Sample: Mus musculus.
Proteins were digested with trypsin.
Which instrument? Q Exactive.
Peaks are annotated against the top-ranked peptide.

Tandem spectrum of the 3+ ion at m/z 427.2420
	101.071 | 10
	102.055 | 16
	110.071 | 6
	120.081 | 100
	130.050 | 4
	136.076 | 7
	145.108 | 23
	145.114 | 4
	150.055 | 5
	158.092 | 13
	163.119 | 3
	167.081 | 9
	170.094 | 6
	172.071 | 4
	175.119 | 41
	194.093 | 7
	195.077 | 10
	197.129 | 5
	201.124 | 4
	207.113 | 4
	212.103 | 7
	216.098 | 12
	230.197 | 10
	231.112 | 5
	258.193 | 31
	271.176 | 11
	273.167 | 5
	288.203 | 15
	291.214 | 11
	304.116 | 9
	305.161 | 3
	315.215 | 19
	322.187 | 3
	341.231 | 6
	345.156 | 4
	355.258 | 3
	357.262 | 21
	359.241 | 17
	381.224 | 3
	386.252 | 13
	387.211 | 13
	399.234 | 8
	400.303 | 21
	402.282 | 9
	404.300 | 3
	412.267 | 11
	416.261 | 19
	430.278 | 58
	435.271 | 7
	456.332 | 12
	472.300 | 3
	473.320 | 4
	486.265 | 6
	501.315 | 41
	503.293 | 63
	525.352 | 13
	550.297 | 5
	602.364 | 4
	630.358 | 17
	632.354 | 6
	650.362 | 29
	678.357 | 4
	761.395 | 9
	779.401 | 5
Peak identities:
y1 +R	175.119
y2 +L	288.203
y3 +Q	416.261
y4 +S	503.293
y5 +F	650.362
y6 +E	779.401
b1 +[+144.1021]-I	258.193
b2 +T	359.241
b3 +A	430.278
b4 +A	501.315
b5 +E	630.358
y1-NH3	158.092
y2-NH3	271.176
y3-NH3	399.234
y4-NH3	486.265
y5-H2O	632.354
y6-H2O	761.395
b2-H2O	341.231
b3-H2O	412.267
a1	230.197
a3	402.282
a4	473.320
a5	602.364
internal-SQ	216.098
immonium Q	101.071
immonium E	102.055
immonium F	120.081
whole tag	145.108
First choice: [+144.1021]-ITAAEFSQLR
Posterior probability: 0.99
Modified residues: an iTRAQ 4-plex tag on the N-terminus | Calculated monoisotopic mass: 1278.7054 Da | Mass error: -0.9 ppm | Intensity explained: 69% | Cleavages seen: 9 of 9 | Source protein: Cilia- and flagella-associated protein 263 (Cfap263, Q8C5T8) | Protein's organism: Mus musculus | Measured neutral mass: 1278.704 Da | Order taken from the database: none